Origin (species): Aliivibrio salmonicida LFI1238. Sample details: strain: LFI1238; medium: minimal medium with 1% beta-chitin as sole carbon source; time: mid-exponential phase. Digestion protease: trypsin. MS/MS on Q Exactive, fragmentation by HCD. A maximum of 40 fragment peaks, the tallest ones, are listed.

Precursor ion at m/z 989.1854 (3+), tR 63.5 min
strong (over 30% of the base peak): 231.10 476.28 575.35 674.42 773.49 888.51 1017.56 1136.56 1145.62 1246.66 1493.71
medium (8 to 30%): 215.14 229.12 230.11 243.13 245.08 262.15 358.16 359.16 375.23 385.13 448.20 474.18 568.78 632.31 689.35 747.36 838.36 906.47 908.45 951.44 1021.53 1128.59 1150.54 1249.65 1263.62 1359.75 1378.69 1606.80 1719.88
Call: TEIGAAIHDIDIEDLITQEDVVVTLSR (99%)
Mods: none
Formula: C128H213N33O47
Theoretical neutral mass: 2964.5292 Da
Mass error: +1.8 ppm
Intensity explained: 89%
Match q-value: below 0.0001
From protein: DNA gyrase subunit A (gyrA, B6EN41)
Fragment matches: 262.15 (y2) | 375.23 (y3) | 476.28 (y4) | 575.35 (y5) | 674.42 (y6) | 773.49 (y7) | 888.51 (y8) | 1017.56 (y9) | 1145.62 (y10) | 1246.66 (y11) | 1359.75 (y12) | 231.10 (b2) | 908.45 (b9) | 1021.53 (b10) | 1136.56 (b11) | 568.78 (b11^2) | 1249.65 (b12) | 1378.69 (b13) | 1493.71 (b14) | 747.36 (b14^2) | 1606.80 (b15) | 1719.88 (b16) | 1128.59 (y10-NH3) | 215.14 (IT internal) | 229.12 (DI internal) | 230.11 (TQ internal) | 243.13 (EI internal) | 245.08 (ED internal) | 358.16 (DIE internal) | 359.16 (TQE internal) | 474.18 (TQED internal)